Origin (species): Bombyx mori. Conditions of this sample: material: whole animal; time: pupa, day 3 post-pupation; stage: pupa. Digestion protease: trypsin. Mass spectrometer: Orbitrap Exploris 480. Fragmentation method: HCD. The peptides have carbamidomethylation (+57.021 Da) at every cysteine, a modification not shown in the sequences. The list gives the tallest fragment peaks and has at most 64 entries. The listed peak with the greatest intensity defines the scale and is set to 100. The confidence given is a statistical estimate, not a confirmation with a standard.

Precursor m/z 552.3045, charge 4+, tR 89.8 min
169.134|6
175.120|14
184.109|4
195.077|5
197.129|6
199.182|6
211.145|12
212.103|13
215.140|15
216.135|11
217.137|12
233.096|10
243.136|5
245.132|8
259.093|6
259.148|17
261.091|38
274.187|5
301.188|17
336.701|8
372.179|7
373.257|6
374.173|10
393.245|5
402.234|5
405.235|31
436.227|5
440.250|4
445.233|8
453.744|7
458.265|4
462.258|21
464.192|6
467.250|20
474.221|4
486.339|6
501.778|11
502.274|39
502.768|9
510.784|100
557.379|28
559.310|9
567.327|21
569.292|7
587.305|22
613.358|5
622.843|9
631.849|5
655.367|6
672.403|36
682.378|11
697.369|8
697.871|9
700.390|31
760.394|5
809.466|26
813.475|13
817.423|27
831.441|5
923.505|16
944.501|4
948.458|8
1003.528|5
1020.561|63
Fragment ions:
175.12  y1
184.11  int. PN-CO
211.15  int. IP
212.10  int. PN
215.14  int. EL-CO
216.14  int. SK
217.14  int. LM-CO
233.10  int. ME-CO
243.14  int. EL
245.13  int. LM
259.09  int. EE
261.09  int. ME
274.19  y2
372.18  int. EEL
373.26  y3
374.17  int. LME
405.24  y7^2+
440.25  b4-H2O
453.74  y8-NH3^2+
458.27  b4
462.26  y8^2+
464.19  int. PNHD
474.22  int. SKEE
486.34  y4
501.78  y9-H2O^2+
502.27  y9-NH3^2+
510.78  y9^2+
557.38  y5
559.31  a5
567.33  y10^2+
569.29  b5-H2O
587.31  b5
622.84  y11-H2O^2+
631.85  y11^2+
672.40  y6
682.38  b6-H2O
697.37  y12^2+
697.87  y12^2+ iso1
700.39  b6
809.47  y7
813.48  b7
923.51  y8
1020.56  y9
Leading candidate: ISKEELLMEIPNHDALVVR
P(correct): 99%
Modified residues: none; Calculated mass: 2205.1827 Da; Precursor error: +2.8 ppm